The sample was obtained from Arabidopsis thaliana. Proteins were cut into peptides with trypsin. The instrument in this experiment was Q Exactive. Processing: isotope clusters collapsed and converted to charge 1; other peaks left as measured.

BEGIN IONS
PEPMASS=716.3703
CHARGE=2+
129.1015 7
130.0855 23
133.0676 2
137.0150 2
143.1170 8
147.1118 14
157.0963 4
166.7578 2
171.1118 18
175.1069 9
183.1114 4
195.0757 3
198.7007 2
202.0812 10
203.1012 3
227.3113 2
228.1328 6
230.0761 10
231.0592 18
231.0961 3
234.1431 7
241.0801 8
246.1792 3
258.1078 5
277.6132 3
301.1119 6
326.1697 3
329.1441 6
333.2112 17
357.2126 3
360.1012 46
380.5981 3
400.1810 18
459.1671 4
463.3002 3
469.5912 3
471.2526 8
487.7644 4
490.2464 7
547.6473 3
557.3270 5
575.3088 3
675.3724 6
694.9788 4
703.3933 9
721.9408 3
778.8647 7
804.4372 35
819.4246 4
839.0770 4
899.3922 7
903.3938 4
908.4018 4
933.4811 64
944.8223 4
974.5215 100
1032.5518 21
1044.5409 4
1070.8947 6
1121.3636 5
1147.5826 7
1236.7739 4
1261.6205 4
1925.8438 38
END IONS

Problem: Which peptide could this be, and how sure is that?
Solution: VANDVETEQIVSK
How sure: confident

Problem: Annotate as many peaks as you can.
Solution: [(147.1118, "y1"), (234.1431, "y2"), (333.2112, "y3"), (703.3933, "y6"), (804.4372, "y7"), (933.4811, "y8"), (1032.5518, "y9"), (1147.5826, "y10"), (1261.6205, "y11"), (171.1118, "b2"), (400.1810, "b4"), (129.1015, "y1-18"), (130.0855, "y1-17"), (557.3270, "y5-17"), (143.1170, "a2"), (301.1119, "internal-AND"), (329.1441, "internal-NDV")]